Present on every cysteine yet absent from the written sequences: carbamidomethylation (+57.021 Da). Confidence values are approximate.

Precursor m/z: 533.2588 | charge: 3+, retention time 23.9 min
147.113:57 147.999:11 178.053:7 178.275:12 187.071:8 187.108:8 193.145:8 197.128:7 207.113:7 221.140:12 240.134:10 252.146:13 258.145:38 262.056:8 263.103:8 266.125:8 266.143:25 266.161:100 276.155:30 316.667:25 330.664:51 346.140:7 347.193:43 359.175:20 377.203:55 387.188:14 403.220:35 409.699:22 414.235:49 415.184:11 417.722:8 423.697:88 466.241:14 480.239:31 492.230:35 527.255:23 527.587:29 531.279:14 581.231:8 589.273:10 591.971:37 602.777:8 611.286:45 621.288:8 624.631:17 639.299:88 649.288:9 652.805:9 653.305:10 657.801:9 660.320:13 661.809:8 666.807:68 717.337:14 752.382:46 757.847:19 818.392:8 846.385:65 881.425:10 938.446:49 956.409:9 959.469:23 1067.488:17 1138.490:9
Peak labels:
147.113 → y1
276.155 → y2
639.299 → y5
752.382 → y6
527.255 → y9++
846.385 → b8
959.469 → b9
258.145 → y2-H2O
621.288 → y5-H2O
818.392 → a8
527.587 → precursor-NH3+++
387.188 → internal-DSLA
414.235 → internal-TVNV
Putative peptide: [+42.0106]-STTVNVDSLAEYEK (probable)
PTMs: acetylation on the N-terminus | Theoretical neutral mass: 1596.7519 Da | Precursor mass error: +1.7 ppm | Cleavages seen: 5 of 13 | Protein: 1-phosphatidylinositol 4,5-bisphosphate phosphodiesterase gamma-2 (PLCG2, P16885) | Residues: 2-15 | Species: Homo sapiens | Observed mass: 1596.755 Da

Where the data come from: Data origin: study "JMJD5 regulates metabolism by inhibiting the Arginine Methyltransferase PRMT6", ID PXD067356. The study covers Homo sapiens and Mus musculus. Conditions of this sample: genotype: JMJD5 catalytically dead mutant. Digestion: trypsin. Peptides were fragmented with HCD and the spectra were recorded on Orbitrap Fusion Lumos.